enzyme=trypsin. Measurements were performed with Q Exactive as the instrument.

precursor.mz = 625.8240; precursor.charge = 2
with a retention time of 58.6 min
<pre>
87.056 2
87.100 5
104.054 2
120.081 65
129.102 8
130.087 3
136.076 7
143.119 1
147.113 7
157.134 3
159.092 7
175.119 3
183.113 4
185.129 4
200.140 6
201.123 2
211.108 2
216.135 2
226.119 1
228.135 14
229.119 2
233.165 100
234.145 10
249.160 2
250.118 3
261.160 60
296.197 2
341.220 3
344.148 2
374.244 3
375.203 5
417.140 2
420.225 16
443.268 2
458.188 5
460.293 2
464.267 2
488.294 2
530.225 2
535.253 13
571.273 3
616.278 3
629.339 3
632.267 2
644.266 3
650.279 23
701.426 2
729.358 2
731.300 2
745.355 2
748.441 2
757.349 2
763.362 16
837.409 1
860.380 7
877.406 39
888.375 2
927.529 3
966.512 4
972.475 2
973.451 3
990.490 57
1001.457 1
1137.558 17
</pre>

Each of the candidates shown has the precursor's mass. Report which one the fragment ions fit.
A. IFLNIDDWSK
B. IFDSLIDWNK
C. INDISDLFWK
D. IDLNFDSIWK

Option A.

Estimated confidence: 99%
Ions assigned:
N immonium: 87.056
F immonium: 120.081
y1-H2O: 129.102
y1-NH3: 130.087
y1: 147.113
W immonium: 159.092
int(LN-CO): 200.140
int(ID-CO): 201.123
y2-H2O: 216.135
int(LN): 228.135
int(ID): 229.119
a2: 233.165
y2: 234.145
b2: 261.160
int(LNI): 341.220
int(IDD): 344.148
b3: 374.244
int(FLN): 375.203
int(DDW): 417.140
y3: 420.225
int(NIDD): 458.188
int(FLNI): 488.294
int(IDDW): 530.225
y4: 535.253
y5-H2O: 632.267
y5: 650.279
y6-H2O: 745.355
y6: 763.362
y7-NH3: 860.380
y7: 877.406
y8-H2O: 972.475
y8: 990.490
y9: 1137.558